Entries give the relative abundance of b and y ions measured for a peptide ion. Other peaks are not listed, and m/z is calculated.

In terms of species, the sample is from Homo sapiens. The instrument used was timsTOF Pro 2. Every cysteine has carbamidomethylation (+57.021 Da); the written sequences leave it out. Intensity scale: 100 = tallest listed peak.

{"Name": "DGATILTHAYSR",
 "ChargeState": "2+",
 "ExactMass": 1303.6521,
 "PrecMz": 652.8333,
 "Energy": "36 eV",
 "mass_to_charge": [345.14, 425.21, 458.22, 633.31, 734.36, 847.44, 960.53],
 "I": [29, 100, 21, 57, 37, 77, 18],
 "assignment": ["b_4", "y_3", "b_5", "y_5", "y_6", "y_7", "y_8"]}

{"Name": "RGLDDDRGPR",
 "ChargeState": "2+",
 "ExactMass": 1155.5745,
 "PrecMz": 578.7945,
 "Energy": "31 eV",
 "mass_to_charge": [272.17, 557.27, 600.32, 672.29, 715.35, 943.46],
 "I": [54, 74, 31, 53, 54, 100],
 "assignment": ["y_2", "b_5", "y_5", "b_6", "y_6", "y_8"]}

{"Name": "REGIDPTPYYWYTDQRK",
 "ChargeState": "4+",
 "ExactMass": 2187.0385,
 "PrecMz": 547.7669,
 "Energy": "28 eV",
 "mass_to_charge": [324.18, 385.20, 431.27, 456.26, 498.75, 546.30, 571.28, 580.28, 668.34, 710.34, 769.38, 810.41, 996.49, 1159.55],
 "I": [87, 78, 43, 57, 61, 41, 100, 74, 79, 87, 20, 85, 34, 31],
 "assignment": ["y_5++", "b_7++", "y_3", "b_4", "y_7++", "y_4", "b_5", "y_8++", "b_6", "y_10++", "b_7", "y_6", "y_7", "y_8"]}

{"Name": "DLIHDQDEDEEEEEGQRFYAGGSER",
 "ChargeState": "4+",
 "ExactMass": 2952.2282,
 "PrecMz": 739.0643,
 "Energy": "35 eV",
 "mass_to_charge": [304.16, 419.19, 448.22, 479.26, 483.71, 505.24, 541.23, 576.27, 594.29, 614.30, 670.27, 678.82, 722.35, 734.79, 739.34, 743.34, 799.31, 807.86, 837.37, 863.83, 872.38, 936.90, 966.42, 994.42, 1081.44, 1107.96, 1210.49, 1339.53, 1468.57],
 "I": [43, 58, 46, 36, 41, 38, 58, 40, 23, 68, 73, 68, 50, 38, 26, 81, 60, 62, 39, 9, 100, 45, 64, 61, 39, 58, 37, 27, 38],
 "assignment": ["y_2", "b_7++", "y_4", "b_4", "b_8++", "y_5", "b_9++", "y_6", "b_5", "y_11++", "b_11++", "y_12++", "b_6", "b_12++", "y_7", "y_13++", "b_13++", "y_14++", "b_7", "b_14++", "y_15++", "y_16++", "b_8", "y_17++", "b_9", "b_18++", "b_10", "b_11", "b_12"]}

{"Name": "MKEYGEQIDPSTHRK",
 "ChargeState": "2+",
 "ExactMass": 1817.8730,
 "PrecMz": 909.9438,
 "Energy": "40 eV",
 "mass_to_charge": [389.19, 609.27, 725.41, 866.37, 953.52, 1081.57, 1094.48, 1559.74],
 "I": [64, 71, 77, 14, 100, 44, 43, 56],
 "assignment": ["b_3", "b_5", "y_6", "b_7", "y_8", "y_9", "b_9", "y_13"]}

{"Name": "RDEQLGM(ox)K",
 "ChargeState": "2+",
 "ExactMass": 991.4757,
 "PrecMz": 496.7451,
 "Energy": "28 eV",
 "mass_to_charge": [401.18, 464.25, 529.24, 592.31, 642.32, 699.34, 721.35, 846.38],
 "I": [64, 58, 87, 18, 85, 100, 55, 64],
 "assignment": ["b_3", "y_4", "b_4", "y_5", "b_5", "b_6", "y_6", "b_7"]}

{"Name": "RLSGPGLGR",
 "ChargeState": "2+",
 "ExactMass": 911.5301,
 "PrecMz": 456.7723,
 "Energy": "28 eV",
 "mass_to_charge": [402.25, 568.32, 643.35, 681.40, 738.43, 756.44],
 "I": [89, 63, 100, 78, 82, 71],
 "assignment": ["y_4", "b_6", "y_7", "b_7", "b_8", "y_8"]}

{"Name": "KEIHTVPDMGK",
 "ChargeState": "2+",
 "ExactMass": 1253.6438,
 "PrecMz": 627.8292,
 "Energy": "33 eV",
 "mass_to_charge": [335.17, 371.23, 508.29, 547.25, 646.32, 708.40, 747.37, 884.43, 920.48, 997.51, 1051.52, 1126.56],
 "I": [81, 50, 48, 59, 96, 38, 68, 100, 75, 76, 49, 43],
 "assignment": ["y_3", "b_3", "b_4", "y_5", "y_6", "b_6", "y_7", "y_8", "b_8", "y_9", "b_9", "y_10"]}

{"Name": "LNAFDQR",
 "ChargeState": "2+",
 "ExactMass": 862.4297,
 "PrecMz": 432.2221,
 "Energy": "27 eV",
 "mass_to_charge": [228.13, 303.18, 418.20, 565.27, 636.31, 750.35],
 "I": [61, 86, 53, 67, 64, 100],
 "assignment": ["b_2", "y_2", "y_3", "y_4", "y_5", "y_6"]}

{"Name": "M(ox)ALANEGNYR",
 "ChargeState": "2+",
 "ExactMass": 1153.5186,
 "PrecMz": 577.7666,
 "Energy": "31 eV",
 "mass_to_charge": [452.23, 509.25, 752.33, 823.37, 936.45],
 "I": [37, 100, 72, 80, 95],
 "assignment": ["y_3", "y_4", "y_6", "y_7", "y_8"]}

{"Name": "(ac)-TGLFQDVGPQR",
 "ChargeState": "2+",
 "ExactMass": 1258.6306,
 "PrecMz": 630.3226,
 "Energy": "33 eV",
 "mass_to_charge": [400.23, 457.25, 704.33, 803.39, 957.47, 1059.56, 1085.53],
 "I": [50, 67, 19, 100, 42, 39, 49],
 "assignment": ["y_3", "y_4", "b_6", "b_7", "b_9", "y_9", "b_10"]}

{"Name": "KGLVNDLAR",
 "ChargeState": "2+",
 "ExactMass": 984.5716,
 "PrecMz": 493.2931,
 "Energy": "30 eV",
 "mass_to_charge": [359.24, 474.27, 588.31, 687.38, 800.46, 857.48],
 "I": [43, 25, 100, 43, 37, 48],
 "assignment": ["y_3", "y_4", "y_5", "y_6", "y_7", "y_8"]}

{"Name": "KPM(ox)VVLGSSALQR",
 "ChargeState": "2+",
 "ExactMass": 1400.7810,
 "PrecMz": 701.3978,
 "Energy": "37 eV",
 "mass_to_charge": [571.33, 718.38, 831.47, 1029.61, 1176.64],
 "I": [100, 89, 62, 60, 57],
 "assignment": ["b_5", "y_7", "y_8", "y_10", "y_11"]}

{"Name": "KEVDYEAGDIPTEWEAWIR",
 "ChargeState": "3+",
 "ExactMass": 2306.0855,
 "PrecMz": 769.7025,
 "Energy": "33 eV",
 "mass_to_charge": [288.20, 430.72, 504.22, 545.32, 594.30, 609.29, 764.35, 860.44, 881.89, 917.41, 975.95, 989.48, 1007.43, 1010.45, 1120.52, 1187.58],
 "I": [70, 74, 53, 54, 100, 73, 56, 53, 47, 67, 47, 56, 43, 84, 49, 37],
 "assignment": ["y_2", "y_6++", "b_9++", "y_4", "y_9++", "b_11++", "b_6", "y_6", "b_15++", "b_16++", "y_16++", "y_7", "b_9", "b_17++", "b_10", "y_9"]}